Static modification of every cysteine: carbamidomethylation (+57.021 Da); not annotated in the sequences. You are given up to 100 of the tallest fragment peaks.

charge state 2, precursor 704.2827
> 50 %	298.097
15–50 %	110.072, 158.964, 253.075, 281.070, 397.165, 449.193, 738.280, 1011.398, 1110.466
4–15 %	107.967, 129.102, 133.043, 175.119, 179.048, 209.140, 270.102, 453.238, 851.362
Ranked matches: {"CHVCISSDNCR": "almost certain, 99%"}
PTMs: only the fixed ones; Monoisotopic mass: 1406.5489 Da; Bonds covered: 6 of 10; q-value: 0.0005; Protein: Lymphocyte antigen 6 family member D (Ly6d, D3ZF96); Position in protein: 23-33; Order not shown by the fragments: C1-H2, S6-D8, N9-C10
Annotation:
m/z 175.119: y1
m/z 449.193: y3
m/z 738.280: y6
m/z 851.362: y7
m/z 1011.398: y8
m/z 1110.466: y9
m/z 298.097: b2
m/z 397.165: b3
m/z 133.043: a1
m/z 270.102: a2
m/z 110.072: H immonium

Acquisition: organism=Rattus norvegicus. Sample details: method: nanoLC-MS/MS, data-dependent acquisition, label-free. The enzyme used for digestion was trypsin.